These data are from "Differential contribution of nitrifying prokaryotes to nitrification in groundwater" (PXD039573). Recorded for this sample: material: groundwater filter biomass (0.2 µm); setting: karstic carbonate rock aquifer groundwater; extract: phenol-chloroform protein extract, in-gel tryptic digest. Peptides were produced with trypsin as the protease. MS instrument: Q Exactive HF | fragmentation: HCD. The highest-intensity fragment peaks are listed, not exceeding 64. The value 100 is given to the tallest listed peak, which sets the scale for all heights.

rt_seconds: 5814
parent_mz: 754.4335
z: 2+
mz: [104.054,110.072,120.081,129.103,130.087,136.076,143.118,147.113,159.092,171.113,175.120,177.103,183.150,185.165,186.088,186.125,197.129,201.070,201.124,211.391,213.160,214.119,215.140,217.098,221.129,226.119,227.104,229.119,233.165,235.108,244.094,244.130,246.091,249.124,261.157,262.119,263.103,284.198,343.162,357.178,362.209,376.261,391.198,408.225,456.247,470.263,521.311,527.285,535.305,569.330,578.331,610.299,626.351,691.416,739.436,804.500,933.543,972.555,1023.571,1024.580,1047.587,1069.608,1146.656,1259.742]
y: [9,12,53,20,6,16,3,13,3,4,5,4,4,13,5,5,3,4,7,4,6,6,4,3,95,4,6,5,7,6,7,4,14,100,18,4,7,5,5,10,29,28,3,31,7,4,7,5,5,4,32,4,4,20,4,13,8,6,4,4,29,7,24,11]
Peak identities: F immonium = 120.081 | y1-H2O = 129.103 | y1-NH3 = 130.087 | int. LG-CO = 143.118 | y1 = 147.113 | int. LG = 171.113 | int. IV-CO = 185.165 | int. VN-CO = 186.125 | int. IV = 213.160 | int. VN = 214.119 | a2 = 221.129 | int. NE = 244.094 | y2-NH3 = 244.130 | b2 = 249.124 | y2 = 261.157 | int. FN = 262.119 | int. LLG = 284.198 | int. VNE = 343.162 | int. NEL = 357.178 | b3 = 362.209 | y3-NH3 = 391.198 | y3 = 408.225 | int. IVNE = 456.247 | int. NELL = 470.263 | y4 = 521.311 | y5 = 578.331 | y6 = 691.416 | y7 = 804.500 | y8 = 933.543 | y9 = 1047.587 | y10 = 1146.656 | y11 = 1259.742
Possible peptides:
1. TFIVNELLGIFNK	99%
Modified residues: none; Molecular formula: C72H114N16O19; Mass error: +5.2 ppm; Share of listed intensity explained: 74%; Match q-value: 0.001; Residues the ladder does not order: T1-F2